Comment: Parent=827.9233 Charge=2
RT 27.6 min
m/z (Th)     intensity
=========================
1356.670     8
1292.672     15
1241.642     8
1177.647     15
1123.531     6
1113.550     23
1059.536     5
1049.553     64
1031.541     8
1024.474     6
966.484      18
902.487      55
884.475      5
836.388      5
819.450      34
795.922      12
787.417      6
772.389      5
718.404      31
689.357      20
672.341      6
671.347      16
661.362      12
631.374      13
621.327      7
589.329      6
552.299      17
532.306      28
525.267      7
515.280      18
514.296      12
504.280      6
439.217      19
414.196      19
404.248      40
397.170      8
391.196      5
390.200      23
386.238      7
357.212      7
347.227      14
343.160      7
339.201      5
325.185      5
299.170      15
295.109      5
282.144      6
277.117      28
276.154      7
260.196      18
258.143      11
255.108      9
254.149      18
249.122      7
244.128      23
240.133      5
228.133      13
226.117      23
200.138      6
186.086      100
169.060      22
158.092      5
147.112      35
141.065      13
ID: ANLDKFM(ox)TSVQGSIK (99%)
PTMs: oxidation on M7
Elemental formula: C71H119N19O24S
Error: -4.6 ppm
Backbone bonds with an ion: 13 of 14
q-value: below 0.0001
Precursor neutral mass: 1653.832 Da
Stretches of unproven order: A1-N2
Explained peaks:
- 147.112: y1+
- 158.092: a2+
- 169.060: b2-NH3+
- 186.086: b2+
- 200.138: int(NL-CO)
- 228.133: int(NL)
- 240.133: int(GSI-H2O)
- 244.128: int(DK)
- 258.143: int(GSI)
- 260.196: y2+
- 282.144: b3-NH3+
- 295.109: int(FM(ox))
- 299.170: b3+
- 343.160: int(NLD)
- 347.227: y3+
- 357.212: int(LDK)
- 386.238: y4-H2O+
- 391.196: int(DKF)
- 397.170: b4-NH3+
- 404.248: y4+
- 414.196: b4+
- 504.280: int(LDKF)
- 514.296: y5-H2O+
- 515.280: y5-NH3+
- 525.267: b5-NH3+
- 532.306: y5+
- 589.329: y11-CH4SO++
- 621.327: y11++
- 631.374: y6+
- 661.362: a6+
- 671.347: b6-H2O+
- 689.357: b6+
- 718.404: y7+
- 772.389: b7-CH4SO+
- 795.922: precursor-CH4SO++
- 819.450: y8+
- 836.388: b7+
- 902.487: y9-CH4SO+
- 966.484: y9+
- 1024.474: b9+
- 1049.553: y10-CH4SO+
- 1059.536: b10-CH4SO+
- 1113.550: y10+
- 1123.531: b10+
- 1177.647: y11-CH4SO+
- 1241.642: y11+
- 1292.672: y12-CH4SO+
- 1356.670: y12+

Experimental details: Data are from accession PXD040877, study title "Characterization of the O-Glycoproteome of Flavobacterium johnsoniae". Organism of origin: Flavobacterium johnsoniae UW101. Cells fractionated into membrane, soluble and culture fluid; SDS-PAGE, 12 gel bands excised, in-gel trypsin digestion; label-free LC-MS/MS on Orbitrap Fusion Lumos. Recorded for this sample: strain: UW101; material: soluble fraction; extract: SDS-PAGE gel bands, trypsin digest. enzyme=trypsin. Instrument = Orbitrap Fusion Lumos.